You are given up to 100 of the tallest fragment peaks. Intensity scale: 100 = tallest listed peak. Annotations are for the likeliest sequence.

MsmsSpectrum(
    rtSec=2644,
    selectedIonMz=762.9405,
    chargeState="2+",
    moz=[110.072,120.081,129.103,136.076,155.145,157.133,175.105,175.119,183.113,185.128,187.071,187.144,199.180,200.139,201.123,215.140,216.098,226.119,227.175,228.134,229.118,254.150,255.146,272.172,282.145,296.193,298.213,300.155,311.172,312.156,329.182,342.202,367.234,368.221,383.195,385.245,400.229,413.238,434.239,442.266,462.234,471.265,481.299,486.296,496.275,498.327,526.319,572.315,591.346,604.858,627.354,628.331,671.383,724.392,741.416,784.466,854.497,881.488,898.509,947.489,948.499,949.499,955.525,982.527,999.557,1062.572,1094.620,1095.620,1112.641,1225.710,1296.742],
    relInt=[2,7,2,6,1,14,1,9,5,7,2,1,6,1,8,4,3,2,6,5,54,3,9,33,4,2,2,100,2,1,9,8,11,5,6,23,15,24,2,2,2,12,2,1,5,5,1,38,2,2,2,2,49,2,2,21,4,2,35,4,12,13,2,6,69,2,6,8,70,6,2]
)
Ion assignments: [(157.133, "internal AI-CO"), (175.119, "y1"), (185.128, "internal AI"), (187.071, "internal DA"), (187.144, "internal LT-CO"), (199.180, "internal IL-CO"), (200.139, "internal NL-CO"), (201.123, "a2"), (215.140, "internal LT"), (216.098, "internal TN"), (226.119, "internal QP"), (227.175, "internal IL"), (228.134, "internal NL"), (229.118, "b2"), (255.146, "y2-NH3"), (272.172, "y2"), (282.145, "b3-H2O"), (298.213, "internal AIL"), (300.155, "b3"), (311.172, "internal LTN-H2O"), (329.182, "internal LTN"), (385.245, "a4"), (400.229, "y3"), (413.238, "b4"), (442.266, "internal ILTN"), (471.265, "y4"), (498.327, "a5"), (526.319, "b5"), (572.315, "y5"), (604.858, "y11-NH3^2"), (671.383, "y6"), (724.392, "b7-NH3"), (741.416, "b7"), (784.466, "y7"), (854.497, "b8"), (881.488, "y8-NH3"), (898.509, "y8"), (982.527, "y9-NH3"), (999.557, "y9"), (1094.620, "y10-H2O"), (1095.620, "y10-NH3"), (1112.641, "y10")]
Possible sequences:
1. LDAILTNLVTAQPR: near certain
Molecular formula: C67H117N19O21
Monoisotopic mass: 1523.8671 Da
Mass error: -0.5 ppm
Neutral mass: 1523.866 Da

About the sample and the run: enzyme=trypsin. The experiment used Q Exactive as its mass spectrometer.